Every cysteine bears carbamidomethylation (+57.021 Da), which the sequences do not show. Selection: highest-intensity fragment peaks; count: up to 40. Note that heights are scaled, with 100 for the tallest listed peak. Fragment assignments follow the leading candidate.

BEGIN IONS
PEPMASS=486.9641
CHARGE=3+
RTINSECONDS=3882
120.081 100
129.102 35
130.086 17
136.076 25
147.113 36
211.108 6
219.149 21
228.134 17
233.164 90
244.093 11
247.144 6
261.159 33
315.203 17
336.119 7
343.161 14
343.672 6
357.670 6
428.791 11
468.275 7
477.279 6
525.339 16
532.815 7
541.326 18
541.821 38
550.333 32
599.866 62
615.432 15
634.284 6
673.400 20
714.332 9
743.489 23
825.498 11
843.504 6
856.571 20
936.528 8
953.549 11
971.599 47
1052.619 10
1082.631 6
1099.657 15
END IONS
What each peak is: imm(F) = 120.081, y1-18 = 129.102, y1-17 = 130.086, y1 = 147.113, internal FV-28 = 219.149, internal VQ = 228.134, a2 = 233.164, internal QD = 244.093, internal FV = 247.144, b2 = 261.159, internal VQD = 343.161, y7^2 = 428.791, y9-18^2 = 541.326, y9-17^2 = 541.821, y9^2 = 550.333, y10^2 = 599.866, y5 = 615.432, y11^2 = 673.400, y6 = 743.489, y7 = 856.571, y8 = 971.599, y9-17 = 1082.631, y9 = 1099.657
Match: LFVQDLQARIKK (prob. 99%)
Mods: none
Molecular formula: C67H115N19O17
Monoisotopic mass: 1457.8718 Da
Intensity explained: 81%
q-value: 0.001
Taxon: Trichoplusia ni
Observed mass: 1457.870 Da

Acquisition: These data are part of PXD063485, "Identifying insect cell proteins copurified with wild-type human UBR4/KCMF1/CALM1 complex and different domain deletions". Sample species: Trichoplusia ni. The sample: strain: High Five cells; material: purified recombinant human UBR4/KCMF1/CALM1 complex with copurified insect proteins; extract: HisTrap affinity and size-exclusion purification. Proteins were digested with trypsin. Which instrument and fragmentation? Orbitrap Exploris 480 and HCD.